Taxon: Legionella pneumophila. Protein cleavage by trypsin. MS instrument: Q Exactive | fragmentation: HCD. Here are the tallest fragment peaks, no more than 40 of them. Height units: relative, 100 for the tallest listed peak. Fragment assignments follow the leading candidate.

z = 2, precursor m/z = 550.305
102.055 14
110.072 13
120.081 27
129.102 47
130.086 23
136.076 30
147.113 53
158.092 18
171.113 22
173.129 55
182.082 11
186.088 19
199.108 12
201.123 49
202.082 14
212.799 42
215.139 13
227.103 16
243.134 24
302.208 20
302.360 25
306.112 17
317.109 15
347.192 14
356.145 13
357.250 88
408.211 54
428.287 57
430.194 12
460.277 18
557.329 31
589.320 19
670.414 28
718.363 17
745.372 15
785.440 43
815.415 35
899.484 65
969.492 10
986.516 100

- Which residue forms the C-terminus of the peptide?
  K (lysine).

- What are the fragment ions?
    129.102 y1-H2O
  130.086 y1-NH3
  147.113 y1
  173.129 a2
  201.123 b2
  202.082 internal SN
  215.139 internal LQ[Deamidated]-CO
  243.134 internal LQ[Deamidated]
  317.109 internal SND
  357.250 y3
  428.287 y4
  430.194 b4
  557.329 y5
  670.414 y6
  785.440 y7
  899.484 y8
  969.492 y9-NH3
  986.516 y9

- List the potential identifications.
  ISNDLQ[Deamidated]APIK
Chance of being right: 99%
Not ruled out: nothing close

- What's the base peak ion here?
  Ion: y9. m/z: 986.516. Corresponds to the last 9 residues (SNDLQAPIK), charge 1+.